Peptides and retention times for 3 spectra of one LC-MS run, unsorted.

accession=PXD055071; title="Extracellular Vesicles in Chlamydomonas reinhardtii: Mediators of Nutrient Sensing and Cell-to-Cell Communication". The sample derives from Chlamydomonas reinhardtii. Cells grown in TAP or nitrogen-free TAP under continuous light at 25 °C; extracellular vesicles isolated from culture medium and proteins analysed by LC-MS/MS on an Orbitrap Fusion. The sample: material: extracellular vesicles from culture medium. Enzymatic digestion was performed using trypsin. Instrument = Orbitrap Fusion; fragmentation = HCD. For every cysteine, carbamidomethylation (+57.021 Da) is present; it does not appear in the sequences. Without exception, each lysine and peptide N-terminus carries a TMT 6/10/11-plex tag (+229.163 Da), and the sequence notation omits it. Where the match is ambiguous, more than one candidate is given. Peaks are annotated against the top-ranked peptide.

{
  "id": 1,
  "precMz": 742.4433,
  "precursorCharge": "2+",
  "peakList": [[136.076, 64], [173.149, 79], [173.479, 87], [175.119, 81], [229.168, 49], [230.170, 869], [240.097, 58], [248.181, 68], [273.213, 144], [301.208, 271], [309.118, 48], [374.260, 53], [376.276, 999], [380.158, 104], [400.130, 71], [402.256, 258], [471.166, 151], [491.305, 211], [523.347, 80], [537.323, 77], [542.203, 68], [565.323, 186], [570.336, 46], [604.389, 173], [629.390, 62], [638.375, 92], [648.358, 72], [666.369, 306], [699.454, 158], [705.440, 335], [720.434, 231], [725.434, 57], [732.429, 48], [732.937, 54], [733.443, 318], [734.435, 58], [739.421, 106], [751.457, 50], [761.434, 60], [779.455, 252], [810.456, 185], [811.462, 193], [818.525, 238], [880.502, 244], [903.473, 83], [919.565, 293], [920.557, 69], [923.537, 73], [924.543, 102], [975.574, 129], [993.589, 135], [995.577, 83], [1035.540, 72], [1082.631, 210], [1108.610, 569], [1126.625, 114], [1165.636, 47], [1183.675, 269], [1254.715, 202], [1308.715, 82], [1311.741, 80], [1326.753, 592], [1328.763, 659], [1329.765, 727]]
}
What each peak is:
ion	m/z
y1	376.276
y2	491.305
y3	604.389
y4	705.440
y5	818.525
y6	919.565
y7	1082.631
y8	1183.675
b1	301.208
b2	402.256
b3	565.323
b4	666.369
b5	779.455
b6	880.502
b7	993.589
b8	1108.610
b4-H2O	648.358
b5-H2O	761.434
b7-H2O	975.574
a1	273.213
a2	374.260
a3	537.323
a4	638.375
a5	751.457
precursor-H2O²⁺	733.443
imm. Y	136.076
whole tag	230.170
ID: ATYTLTLDK [0.99]
Eluted at 23.5 min

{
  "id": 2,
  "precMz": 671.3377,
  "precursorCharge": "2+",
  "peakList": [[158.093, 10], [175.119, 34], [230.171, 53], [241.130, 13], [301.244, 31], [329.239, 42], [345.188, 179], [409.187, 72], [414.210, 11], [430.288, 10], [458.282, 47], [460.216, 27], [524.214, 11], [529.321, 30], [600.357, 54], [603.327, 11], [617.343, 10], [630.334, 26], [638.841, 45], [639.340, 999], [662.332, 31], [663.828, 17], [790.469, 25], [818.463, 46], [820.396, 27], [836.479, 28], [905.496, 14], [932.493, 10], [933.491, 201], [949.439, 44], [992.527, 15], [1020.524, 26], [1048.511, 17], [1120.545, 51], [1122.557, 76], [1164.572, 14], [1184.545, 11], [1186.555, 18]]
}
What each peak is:
ion	m/z
y1	175.119
y3	409.187
y4	524.214
b1	329.239
b2	458.282
b3	529.321
b4	600.357
b6	818.463
b7	933.491
b8	1020.524
y1-NH3	158.093
y3-CH4SO	345.188
y4-CH4SO	460.216
y8-CH4SO	820.396
y9-CH4SO	949.439
a1	301.244
a2	430.288
a6	790.469
a7	905.496
a8	992.527
precursor-CH4SO²⁺	639.340
precursor-H2O²⁺	662.332
whole tag	230.171
ID: VEAAAFN[Deamidated]SM[Oxidation]R [0.99]
Eluted at 14.1 min

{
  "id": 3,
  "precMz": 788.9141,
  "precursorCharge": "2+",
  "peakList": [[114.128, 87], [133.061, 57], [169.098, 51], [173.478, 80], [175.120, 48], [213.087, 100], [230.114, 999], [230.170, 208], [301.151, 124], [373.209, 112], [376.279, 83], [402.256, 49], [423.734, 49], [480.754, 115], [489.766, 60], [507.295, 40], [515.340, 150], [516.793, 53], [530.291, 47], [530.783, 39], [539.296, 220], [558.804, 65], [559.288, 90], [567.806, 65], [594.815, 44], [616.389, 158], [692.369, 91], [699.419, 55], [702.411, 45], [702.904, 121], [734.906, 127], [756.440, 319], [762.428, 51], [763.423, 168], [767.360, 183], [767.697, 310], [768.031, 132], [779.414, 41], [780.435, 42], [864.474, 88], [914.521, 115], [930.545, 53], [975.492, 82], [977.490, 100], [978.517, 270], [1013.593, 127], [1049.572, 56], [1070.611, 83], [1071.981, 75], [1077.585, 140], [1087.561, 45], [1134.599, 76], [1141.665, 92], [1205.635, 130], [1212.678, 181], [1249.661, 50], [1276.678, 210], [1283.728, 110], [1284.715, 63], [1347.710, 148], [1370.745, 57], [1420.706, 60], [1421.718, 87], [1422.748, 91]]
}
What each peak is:
ion	m/z
y1	133.061
y2	230.114
y3	301.151
b2	402.256
b3	515.340
b4	616.389
b5	763.423
b6	864.474
b7	978.517
b8	1077.585
b9	1134.599
b10	1205.635
b11	1276.678
b12	1347.710
y2-NH3	213.087
b7-CH4SO	914.521
b9-CH4SO	1070.611
b11-CH4SO	1212.678
whole tag	230.170
ID: TALTM[Oxidation]TNVGAAAPN [0.99]
Eluted at 16.0 min